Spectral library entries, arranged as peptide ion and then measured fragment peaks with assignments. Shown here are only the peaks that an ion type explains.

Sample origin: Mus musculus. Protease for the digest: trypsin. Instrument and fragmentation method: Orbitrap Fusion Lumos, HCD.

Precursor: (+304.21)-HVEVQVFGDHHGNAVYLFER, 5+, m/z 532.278
110.071: 16% H immonium | 120.081: 26% F immonium | 136.076: 80% Y immonium | 175.119: 33% y1 | 221.640: 14% b1++ | 249.160: 14% internal-YL-CO | 271.175: 18% b2++ | 277.155: 8% internal-YL
287.136: 10% y2-NH3 | 304.162: 14% y2 | 335.696: 92% b3++ | 385.230: 46% b4++ | 434.202: 11% y3-NH3 | 442.274: 55% b1 | 449.260: 100% b5++ | 451.230: 76% y3
498.794: 22% b6++ | 541.342: 19% b2 | 564.315: 64% y4 | 587.633: 20% b13+++ | 670.386: 35% b3 | 727.379: 94% y5 | 769.454: 27% b4 | 897.514: 9% b5
Match confidence: 99%

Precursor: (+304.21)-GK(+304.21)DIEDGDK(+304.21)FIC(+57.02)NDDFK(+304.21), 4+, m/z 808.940
305.215: 44% tag ion | 451.320: 100% y1 | 455.286: 56% b3++ | 598.390: 55% y2 | 633.862: 54% b6++ | 673.385: 28% b10+++ | 713.418: 30% y3 | 828.444: 17% y4
897.994: 27% y9++ | 909.566: 17% b3 | 984.014: 32% y11++ | 1102.514: 32% y6 | 1266.720: 25% b6
Match confidence: 99%

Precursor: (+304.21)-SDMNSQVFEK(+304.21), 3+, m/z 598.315
101.071: 14% Q immonium | 104.053: 13% M immonium | 120.081: 76% F immonium | 216.098: 12% internal-SQ | 305.215: 20% tag ion | 451.320: 100% y1 | 507.273: 56% b2 | 562.353: 14% y2-H2O
580.363: 72% y2 | 638.314: 57% b3 | 727.431: 89% y3 | 752.356: 43% b4 | 821.378: 13% b5-H2O | 826.498: 18% y4 | 839.388: 16% b5 | 949.443: 10% b6-H2O
967.447: 30% b6
Match confidence: 90%

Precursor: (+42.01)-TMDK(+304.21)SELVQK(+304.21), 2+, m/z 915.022
305.215: 74% tag ion | 451.320: 100% y1 | 562.352: 37% y2-NH3 | 579.380: 82% y2 | 678.447: 45% y3 | 720.461: 20% y7++ | 762.472: 14% internal-K(+304.21)SEL | 791.533: 29% y4
822.437: 42% b4 | 906.518: 16% precursor-NH3++ | 909.471: 29% b5 | 920.573: 20% y5 | 1007.612: 17% y6 | 1010.515: 15% a6 | 1011.520: 17% a6 isotope | 1020.501: 14% b6-H2O
1038.511: 75% b6 | 1039.514: 82% b6 isotope | 1123.602: 17% a7 | 1151.596: 63% b7 | 1250.666: 42% b8 | 1251.664: 60% b8 isotope
Match confidence: 99%

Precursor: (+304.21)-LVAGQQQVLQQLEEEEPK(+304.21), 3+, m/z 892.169
101.071: 7% Q immonium | 242.150: 9% internal-LQ | 243.134: 5% internal-LE | 257.125: 15% internal-QQ | 305.215: 13% tag ion | 370.208: 7% internal-LQQ | 390.303: 6% a1 | 418.299: 19% b1
451.318: 18% y1 | 517.367: 27% b2 | 548.373: 100% y2 | 588.405: 29% b3 | 645.427: 16% b4 | 659.406: 8% y3-H2O | 677.415: 8% y3 | 773.483: 28% b5
806.460: 7% y4 | 901.543: 18% b6 | 935.497: 8% y5 | 1029.604: 26% b7 | 1064.546: 11% y6 | 1100.668: 5% a8 | 1128.668: 28% b8 | 1177.625: 7% y7
1241.761: 12% b9
Match confidence: 99%

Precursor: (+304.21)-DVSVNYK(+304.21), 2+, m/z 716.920
305.214: 34% tag ion | 420.242: 100% b1 | 451.321: 51% y1 | 519.310: 40% b2 | 606.341: 60% b3 | 614.384: 39% y2 | 677.415: 13% a4 | 687.403: 24% b4-H2O
705.411: 30% b4 | 728.428: 69% y3 | 819.452: 65% b5 | 827.499: 15% y4 | 914.527: 30% y5 | 982.519: 32% b6 | 1013.599: 21% y6
Match confidence: 99%